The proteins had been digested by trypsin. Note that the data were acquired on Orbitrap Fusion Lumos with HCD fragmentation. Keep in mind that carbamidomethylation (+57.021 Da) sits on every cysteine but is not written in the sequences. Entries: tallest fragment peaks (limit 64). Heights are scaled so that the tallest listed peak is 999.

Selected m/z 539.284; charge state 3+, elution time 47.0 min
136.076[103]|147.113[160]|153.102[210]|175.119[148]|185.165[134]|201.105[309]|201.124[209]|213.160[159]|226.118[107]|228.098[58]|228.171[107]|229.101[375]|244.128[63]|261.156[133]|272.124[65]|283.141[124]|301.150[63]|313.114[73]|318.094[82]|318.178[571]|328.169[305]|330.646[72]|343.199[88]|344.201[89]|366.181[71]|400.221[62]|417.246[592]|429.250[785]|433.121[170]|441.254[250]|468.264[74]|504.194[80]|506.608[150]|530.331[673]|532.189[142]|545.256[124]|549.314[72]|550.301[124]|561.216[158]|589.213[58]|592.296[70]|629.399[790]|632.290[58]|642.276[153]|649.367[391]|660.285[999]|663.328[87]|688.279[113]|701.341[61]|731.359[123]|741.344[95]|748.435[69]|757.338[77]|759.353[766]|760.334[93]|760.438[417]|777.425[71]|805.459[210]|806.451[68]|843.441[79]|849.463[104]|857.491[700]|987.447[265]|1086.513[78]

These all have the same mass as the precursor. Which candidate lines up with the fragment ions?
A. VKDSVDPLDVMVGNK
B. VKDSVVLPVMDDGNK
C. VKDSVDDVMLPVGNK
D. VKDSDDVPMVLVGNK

D fits best. For the b and y ions, the match counts are 6 for A, 5 for B, 9 for C and 17 for D.

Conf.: 99%
Fragment ions: 147.113 [y1], 261.156 [y2], 318.178 [y3], 417.246 [y4], 530.331 [y5], 629.399 [y6], 760.438 [y7], 857.491 [y8], 429.250 [y8++], 228.171 [b2], 343.199 [b3], 545.256 [b5], 660.285 [b6], 330.646 [b6++], 759.353 [b7], 987.447 [b9], 1086.513 [b10], 244.128 [y2-NH3], 301.150 [y3-NH3], 400.221 [y4-NH3], 642.276 [b6-H2O], 741.344 [b7-H2O], 632.290 [a6], 731.359 [a7], 185.165 [int VL-CO], 201.105 [int PM-CO], 213.160 [int VL], 229.101 [int PM], 318.094 [int DSD], 328.169 [int VPM], 344.201 [int MVL], 433.121 [int DSDD], 441.254 [int PMVL]
Looks chimeric with: DGTGVVEFVR (2+, m/z 539.78): 175.119 [y1], 550.301 [y4], 649.367 [y5], 748.435 [y6], 805.459 [y7]